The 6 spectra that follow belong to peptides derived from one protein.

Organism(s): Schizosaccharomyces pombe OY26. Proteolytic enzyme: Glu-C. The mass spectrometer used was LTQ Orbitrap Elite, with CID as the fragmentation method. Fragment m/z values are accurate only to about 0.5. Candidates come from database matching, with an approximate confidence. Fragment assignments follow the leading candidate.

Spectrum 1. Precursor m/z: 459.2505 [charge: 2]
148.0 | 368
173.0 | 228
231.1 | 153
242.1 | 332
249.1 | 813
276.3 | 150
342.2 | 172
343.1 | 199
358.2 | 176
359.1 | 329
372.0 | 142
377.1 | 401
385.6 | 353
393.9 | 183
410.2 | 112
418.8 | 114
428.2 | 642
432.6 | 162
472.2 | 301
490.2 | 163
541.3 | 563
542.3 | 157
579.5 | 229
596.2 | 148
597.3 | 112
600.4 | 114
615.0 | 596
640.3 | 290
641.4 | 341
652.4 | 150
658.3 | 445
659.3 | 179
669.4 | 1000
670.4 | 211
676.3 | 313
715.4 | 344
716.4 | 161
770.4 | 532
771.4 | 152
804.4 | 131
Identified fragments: 148.0 is y1; 249.1 is y2; 377.1 is y3; 490.2 is y4; 676.3 is y6; 804.4 is y7; 242.1 is b2; 428.2 is b4; 541.3 is b5; 669.4 is b6; 770.4 is b7; 231.1 is y2-H2O; 410.2 is b4-H2O; 652.4 is b6-NH3; 542.3 is b5 iso1; 670.4 is b6 iso1; 771.4 is b7 iso1
Top hit: LKGELQTE
Estimated confidence: high
Runners-up: nothing close

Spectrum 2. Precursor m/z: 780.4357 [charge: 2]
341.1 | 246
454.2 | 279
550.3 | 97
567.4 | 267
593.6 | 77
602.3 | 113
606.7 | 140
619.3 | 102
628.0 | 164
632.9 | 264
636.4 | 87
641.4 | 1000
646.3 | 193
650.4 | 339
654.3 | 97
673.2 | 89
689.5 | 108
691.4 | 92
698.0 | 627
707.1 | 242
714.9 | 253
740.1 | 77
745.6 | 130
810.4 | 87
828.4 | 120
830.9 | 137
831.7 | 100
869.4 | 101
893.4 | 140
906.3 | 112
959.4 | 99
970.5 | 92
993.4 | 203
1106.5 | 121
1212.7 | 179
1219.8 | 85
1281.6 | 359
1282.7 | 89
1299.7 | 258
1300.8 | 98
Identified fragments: 691.4 is y6; 906.3 is y8; 993.4 is y9; 1106.5 is y10; 341.1 is b3; 454.2 is b4; 567.4 is b5; 654.3 is b6; 869.4 is b8; 970.5 is b9; 1212.7 is b11; 1299.7 is b12; 650.4 is b12++; 707.1 is b13++; 550.3 is b5-NH3; 636.4 is b6-H2O; 1281.6 is b12-H2O; 641.4 is b12-H2O++; 698.0 is b13-H2O++; 1300.8 is b12 iso1
Top hit: NLLLISSQTNKSLE
Estimated confidence: high
Runners-up: nothing close

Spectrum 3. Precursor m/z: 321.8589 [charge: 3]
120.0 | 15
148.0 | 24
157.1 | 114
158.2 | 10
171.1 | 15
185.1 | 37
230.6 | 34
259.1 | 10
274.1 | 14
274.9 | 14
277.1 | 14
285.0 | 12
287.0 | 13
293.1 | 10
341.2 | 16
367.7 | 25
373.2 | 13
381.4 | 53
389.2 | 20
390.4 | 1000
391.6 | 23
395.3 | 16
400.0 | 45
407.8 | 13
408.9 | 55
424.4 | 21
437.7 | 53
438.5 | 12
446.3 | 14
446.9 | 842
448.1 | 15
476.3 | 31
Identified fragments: 148.0 is y1; 476.3 is y4; 390.4 is y6++; 446.9 is y7++; 185.1 is b2; 408.9 is b7++; 437.7 is y7-H2O++; 157.1 is a2
Top hit: ALRFSKLE
Estimated confidence: high
Runners-up: nothing close

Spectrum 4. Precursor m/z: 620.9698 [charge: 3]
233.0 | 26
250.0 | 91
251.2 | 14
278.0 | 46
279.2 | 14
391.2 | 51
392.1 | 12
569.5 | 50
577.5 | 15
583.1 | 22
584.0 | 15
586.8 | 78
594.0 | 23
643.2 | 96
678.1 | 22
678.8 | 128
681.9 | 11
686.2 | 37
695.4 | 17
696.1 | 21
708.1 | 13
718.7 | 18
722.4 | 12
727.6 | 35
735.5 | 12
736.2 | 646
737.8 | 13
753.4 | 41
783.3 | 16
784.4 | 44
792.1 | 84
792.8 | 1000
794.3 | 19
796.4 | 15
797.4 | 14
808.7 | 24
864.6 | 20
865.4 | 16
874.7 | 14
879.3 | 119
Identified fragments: 569.5 is y9++; 643.2 is y10++; 678.8 is y11++; 736.2 is y12++; 792.8 is y13++; 583.1 is y14+++; 278.0 is b2; 391.2 is b3; 792.1 is b13++; 250.0 is a2; 392.1 is b3 iso1
Top hit: NYLDAFNQVNFKKME
Estimated confidence: high
Runners-up: nothing close

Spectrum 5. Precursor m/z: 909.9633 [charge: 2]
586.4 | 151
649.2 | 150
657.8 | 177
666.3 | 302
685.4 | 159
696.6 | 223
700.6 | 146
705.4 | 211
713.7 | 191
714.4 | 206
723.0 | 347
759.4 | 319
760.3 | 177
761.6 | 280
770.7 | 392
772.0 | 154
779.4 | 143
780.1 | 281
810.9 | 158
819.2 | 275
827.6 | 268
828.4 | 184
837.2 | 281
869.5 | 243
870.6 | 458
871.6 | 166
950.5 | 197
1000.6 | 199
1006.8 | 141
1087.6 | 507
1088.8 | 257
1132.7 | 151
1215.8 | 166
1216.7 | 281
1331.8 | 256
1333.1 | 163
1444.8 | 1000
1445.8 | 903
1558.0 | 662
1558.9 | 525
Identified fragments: 759.4 is y6; 1000.6 is y8; 1087.6 is y9; 1215.8 is y10; 1216.7 is b11; 1331.8 is b12; 1444.8 is b13; 723.0 is b13++; 1558.0 is b14; 869.5 is y7-H2O; 714.4 is b7-H2O; 586.4 is b6-H2O or y5-NH3; 760.3 is y6 iso1; 1445.8 is b13 iso1; 1558.9 is b14 iso1
Top hit: STQSSLQSLQRDILNE
Estimated confidence: high
Runners-up: nothing close

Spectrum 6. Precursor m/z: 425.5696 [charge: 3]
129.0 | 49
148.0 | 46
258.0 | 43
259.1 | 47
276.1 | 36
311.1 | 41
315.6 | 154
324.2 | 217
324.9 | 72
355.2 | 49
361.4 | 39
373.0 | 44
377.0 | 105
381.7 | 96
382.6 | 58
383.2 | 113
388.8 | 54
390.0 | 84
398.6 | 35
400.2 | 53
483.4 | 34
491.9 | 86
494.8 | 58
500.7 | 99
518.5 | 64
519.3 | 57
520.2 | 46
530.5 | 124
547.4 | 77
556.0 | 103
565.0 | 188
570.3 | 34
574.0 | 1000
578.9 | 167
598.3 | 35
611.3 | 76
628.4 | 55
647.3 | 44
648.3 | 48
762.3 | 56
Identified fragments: 148.0 is y1; 276.1 is y2; 647.3 is y5; 324.2 is y5++; 762.3 is y6; 381.7 is y6++; 494.8 is y8++; 530.5 is y9++; 574.0 is y10++; 400.2 is b4; 628.4 is b6; 500.7 is b9++; 258.0 is y2-H2O; 315.6 is y5-NH3++ or y5-H2O++; 377.0 is b10+++ or y10-H2O+++; 383.2 is b4-NH3 or y10+++
Top hit: KSALIDKKDQE
Estimated confidence: high
Runners-up: nothing close

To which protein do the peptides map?
Sporulation-specific protein 15 (spo15, Q10411).